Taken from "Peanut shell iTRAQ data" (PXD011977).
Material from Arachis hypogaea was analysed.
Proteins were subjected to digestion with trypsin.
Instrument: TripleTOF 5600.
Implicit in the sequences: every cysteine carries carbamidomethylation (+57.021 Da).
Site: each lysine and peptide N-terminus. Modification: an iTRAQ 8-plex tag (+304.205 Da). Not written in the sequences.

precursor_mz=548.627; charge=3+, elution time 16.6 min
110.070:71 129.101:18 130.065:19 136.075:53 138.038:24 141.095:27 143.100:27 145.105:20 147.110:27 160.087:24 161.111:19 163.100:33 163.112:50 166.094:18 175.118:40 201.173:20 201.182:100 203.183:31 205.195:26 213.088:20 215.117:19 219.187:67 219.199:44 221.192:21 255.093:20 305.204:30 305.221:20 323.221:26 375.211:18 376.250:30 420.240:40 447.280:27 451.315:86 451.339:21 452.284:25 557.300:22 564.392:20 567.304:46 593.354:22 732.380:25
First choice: FDATPDEIK
Match confidence: 0.90
Molecular formula: C60[13C]14H118N16[15N]2O23
Calculated monoisotopic mass: 1642.9028 Da
Explained intensity: 14%
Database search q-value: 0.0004
Measured neutral mass: 1642.859 Da
Order taken from the database: A3-E7
Marked peaks: y1+ (451.315), b1+ (452.284), y2+ (564.392), b2+ (567.304)